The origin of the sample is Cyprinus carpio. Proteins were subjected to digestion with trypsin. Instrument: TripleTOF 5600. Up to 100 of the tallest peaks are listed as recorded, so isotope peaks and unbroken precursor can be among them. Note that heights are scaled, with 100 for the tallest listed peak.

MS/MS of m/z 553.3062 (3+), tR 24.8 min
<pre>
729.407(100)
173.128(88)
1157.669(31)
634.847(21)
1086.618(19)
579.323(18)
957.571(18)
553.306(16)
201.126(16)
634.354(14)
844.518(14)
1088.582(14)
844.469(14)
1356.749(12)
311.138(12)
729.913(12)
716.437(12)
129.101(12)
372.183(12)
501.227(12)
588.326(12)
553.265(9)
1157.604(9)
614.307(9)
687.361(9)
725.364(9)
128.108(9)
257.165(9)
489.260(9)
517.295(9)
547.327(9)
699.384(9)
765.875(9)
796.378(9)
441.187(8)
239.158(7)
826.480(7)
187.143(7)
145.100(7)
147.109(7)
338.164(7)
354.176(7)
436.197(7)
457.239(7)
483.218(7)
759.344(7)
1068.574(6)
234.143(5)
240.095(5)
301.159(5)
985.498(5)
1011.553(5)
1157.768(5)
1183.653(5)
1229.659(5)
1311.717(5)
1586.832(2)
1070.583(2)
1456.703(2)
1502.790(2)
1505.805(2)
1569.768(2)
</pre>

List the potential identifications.
TVTAQAEIQKAELQK [firm]

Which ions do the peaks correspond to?
729.407 = y13++, 173.128 = a2, 1157.669 = y10, 634.847 = y11-NH3++, 1086.618 = y9, 579.323 = y10++, 957.571 = y8, 553.306 = prec+++, 201.126 = b2, 634.354 = y11-H2O++, 1356.749 = y12, 729.913 = y13++ 13C, 716.437 = y6, 129.101 = y1-H2O, 588.326 = y5, 517.295 = y4, 826.480 = y7-H2O, 457.239 = QKAE internal, 1070.583 = b10

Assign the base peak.
m/z 729.407 is assigned as y13++, that is, the last 13 residues (TAQAEIQKAELQK), charge 2+.

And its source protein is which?
Si:ch211-14a17.10 (A0A8C1IGV3), residues 544 to 558; number of other genes with the same peptide: 6.